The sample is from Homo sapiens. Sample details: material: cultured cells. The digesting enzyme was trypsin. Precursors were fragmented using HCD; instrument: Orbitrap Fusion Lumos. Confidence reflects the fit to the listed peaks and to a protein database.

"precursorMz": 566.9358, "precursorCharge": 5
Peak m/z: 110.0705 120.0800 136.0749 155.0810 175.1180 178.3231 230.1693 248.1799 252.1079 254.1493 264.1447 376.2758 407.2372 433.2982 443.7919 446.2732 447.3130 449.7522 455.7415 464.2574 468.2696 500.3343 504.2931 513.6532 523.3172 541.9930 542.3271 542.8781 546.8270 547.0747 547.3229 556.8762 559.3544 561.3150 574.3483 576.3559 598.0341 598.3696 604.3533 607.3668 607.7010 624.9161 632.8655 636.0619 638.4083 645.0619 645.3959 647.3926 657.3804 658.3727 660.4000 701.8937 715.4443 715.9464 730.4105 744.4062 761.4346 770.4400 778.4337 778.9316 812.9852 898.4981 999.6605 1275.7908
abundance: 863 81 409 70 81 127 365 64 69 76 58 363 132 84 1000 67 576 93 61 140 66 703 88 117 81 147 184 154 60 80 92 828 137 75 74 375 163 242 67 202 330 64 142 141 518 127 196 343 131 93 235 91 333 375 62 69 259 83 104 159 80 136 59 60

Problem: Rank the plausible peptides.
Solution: (tmt)-IK(tmt)ADIIYPGHGPVIHNAEAK(tmt)
Est. probability: 99%
Could also be: none

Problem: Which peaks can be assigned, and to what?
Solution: H immonium at 110.0705 | Y immonium at 136.0749 | internal PG at 155.0810 | intact tag at 230.1693 | internal HN at 252.1079 | internal GPV at 254.1493 | y(1) at 376.2758 | b(4)²⁺ at 443.7919 | y(2) at 447.3130 | y(6)²⁺ at 449.7522 | b(5)²⁺ at 500.3343 | b(11)³⁺ at 541.9930 | b(11)³⁺ 13C at 542.3271 | y(8)-H2O²⁺ at 546.8270 | b(6)²⁺ at 556.8762 | internal PVIHN at 561.3150 | b(12)³⁺ at 574.3483 | y(3) at 576.3559 | y(9)²⁺ at 604.3533 | b(13)³⁺ at 607.3668 | b(13)³⁺ 13C at 607.7010 | y(10)²⁺ at 632.8655 | b(7)²⁺ at 638.4083 | b(14)³⁺ at 645.0619 | b(14)³⁺ 13C at 645.3959 | y(4) at 647.3926 | b(9)²⁺ at 715.4443 | b(9)²⁺ 13C at 715.9464 | y(5)-NH3 at 744.4062 | y(5) at 761.4346 | y(13)²⁺ at 778.4337 | y(13)²⁺ 13C at 778.9316 | y(6) at 898.4981 | b(5) at 999.6605

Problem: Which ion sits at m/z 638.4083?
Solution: m/z 638.4083, ion b(7)²⁺, the first 7 residues (IKADIIY), charge 2+.